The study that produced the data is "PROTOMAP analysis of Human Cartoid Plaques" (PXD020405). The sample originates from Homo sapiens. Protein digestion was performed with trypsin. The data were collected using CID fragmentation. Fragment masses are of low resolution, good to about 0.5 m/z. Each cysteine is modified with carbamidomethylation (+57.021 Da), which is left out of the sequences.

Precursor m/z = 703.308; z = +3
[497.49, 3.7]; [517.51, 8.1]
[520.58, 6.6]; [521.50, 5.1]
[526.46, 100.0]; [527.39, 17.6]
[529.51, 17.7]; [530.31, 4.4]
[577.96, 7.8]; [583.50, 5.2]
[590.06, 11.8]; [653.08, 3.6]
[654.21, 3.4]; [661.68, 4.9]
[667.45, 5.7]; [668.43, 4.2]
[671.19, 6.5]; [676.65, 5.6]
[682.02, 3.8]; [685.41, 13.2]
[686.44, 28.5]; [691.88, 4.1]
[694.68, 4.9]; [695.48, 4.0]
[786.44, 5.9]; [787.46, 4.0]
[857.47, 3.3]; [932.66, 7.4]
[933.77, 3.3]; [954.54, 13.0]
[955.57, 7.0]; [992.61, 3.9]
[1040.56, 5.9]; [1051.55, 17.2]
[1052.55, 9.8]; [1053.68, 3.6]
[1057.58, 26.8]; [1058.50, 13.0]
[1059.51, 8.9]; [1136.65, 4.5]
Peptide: KM(ox)LYDM(ox)ENPPADEYFGR
Estimated confidence: probable
Mods: oxidation on M2 and oxidation on M6; Calculated monoisotopic mass: 2106.9027 Da; Cleavages seen: 6 of 16; Source protein: Lipoma-preferred partner (LPP, Q93052); Organism: Homo sapiens; Neutral mass: 2106.902 Da; Residues the ladder does not order: K1-D5, M6-E7, D12-R17
Assigned peaks: y9-H2O++ at 517.51; y9++ at 526.46; b8++ at 529.51; b9++ at 577.96; y10++ at 583.50; b5 at 667.45; y6 at 786.44; y7 at 857.47; y8 at 954.54; y8 isotope at 955.57; y9 at 1051.55; y9 isotope at 1052.55; b8 at 1057.58; b8 isotope at 1058.50